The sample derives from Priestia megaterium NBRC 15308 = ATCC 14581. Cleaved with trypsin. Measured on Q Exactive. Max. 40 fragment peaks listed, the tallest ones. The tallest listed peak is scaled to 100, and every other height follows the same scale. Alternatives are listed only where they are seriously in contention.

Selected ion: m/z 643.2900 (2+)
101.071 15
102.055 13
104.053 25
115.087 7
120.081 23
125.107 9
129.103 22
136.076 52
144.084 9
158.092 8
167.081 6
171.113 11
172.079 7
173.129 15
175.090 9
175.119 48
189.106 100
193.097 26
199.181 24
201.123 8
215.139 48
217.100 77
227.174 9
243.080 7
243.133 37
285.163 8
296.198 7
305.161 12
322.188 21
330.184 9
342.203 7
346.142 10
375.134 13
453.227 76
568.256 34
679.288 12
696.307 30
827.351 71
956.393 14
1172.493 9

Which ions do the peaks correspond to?
175.119 (y1), 322.188 (y2), 453.227 (y3), 568.256 (y4), 696.307 (y5), 827.351 (y6), 956.393 (y7), 1172.493 (y9), 217.100 (b2), 330.184 (b3), 158.092 (y1-NH3), 305.161 (y2-NH3), 679.288 (y5-NH3), 189.106 (a2), 215.139 (int. LE-CO), 243.133 (int. LE), 346.142 (int. CLE), 375.134 (int. MQD), 101.071 (immonium Q), 102.055 (immonium E), 104.053 (immonium M), 120.081 (immonium F)

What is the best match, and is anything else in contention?
LCLEMQDMFR, probability 99%

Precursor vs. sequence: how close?
That is an error of -0.8 ppm, since the calculated m/z is 643.2905.

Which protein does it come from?
Phosphoenolpyruvate-protein phosphotransferase (ptsI, O69251), residues 363 to 372; the same sequence is also encoded elsewhere (other genes: 1).